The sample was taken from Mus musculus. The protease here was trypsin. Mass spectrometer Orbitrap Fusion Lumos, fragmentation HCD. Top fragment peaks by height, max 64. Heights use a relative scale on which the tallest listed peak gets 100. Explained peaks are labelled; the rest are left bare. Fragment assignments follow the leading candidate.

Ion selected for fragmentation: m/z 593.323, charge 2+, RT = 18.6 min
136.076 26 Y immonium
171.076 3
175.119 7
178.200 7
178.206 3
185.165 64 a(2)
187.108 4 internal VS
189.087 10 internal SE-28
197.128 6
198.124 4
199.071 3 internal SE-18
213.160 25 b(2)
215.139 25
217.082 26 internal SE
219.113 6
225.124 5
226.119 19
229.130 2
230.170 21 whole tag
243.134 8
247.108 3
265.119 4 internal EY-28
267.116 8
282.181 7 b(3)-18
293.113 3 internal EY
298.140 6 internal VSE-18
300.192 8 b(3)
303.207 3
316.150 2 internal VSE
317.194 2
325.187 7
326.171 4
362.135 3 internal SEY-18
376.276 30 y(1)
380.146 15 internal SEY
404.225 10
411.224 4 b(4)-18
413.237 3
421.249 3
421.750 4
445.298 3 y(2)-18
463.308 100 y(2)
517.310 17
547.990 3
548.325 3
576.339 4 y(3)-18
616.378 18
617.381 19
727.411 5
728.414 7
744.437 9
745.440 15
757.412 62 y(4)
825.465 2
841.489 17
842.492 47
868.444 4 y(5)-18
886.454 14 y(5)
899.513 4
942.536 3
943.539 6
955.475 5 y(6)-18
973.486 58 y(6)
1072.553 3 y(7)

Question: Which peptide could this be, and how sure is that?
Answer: LVSEYMSK[TMT6plex] (0.99)

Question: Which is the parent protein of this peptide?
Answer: Alcohol dehydrogenase class-3 (Adh5, P28474), residues 331 to 338.

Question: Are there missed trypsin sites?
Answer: No missed sites.

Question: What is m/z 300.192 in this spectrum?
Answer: m/z 300.192 is identified as b(3), representing the first 3 residues (LVS), charge 1+.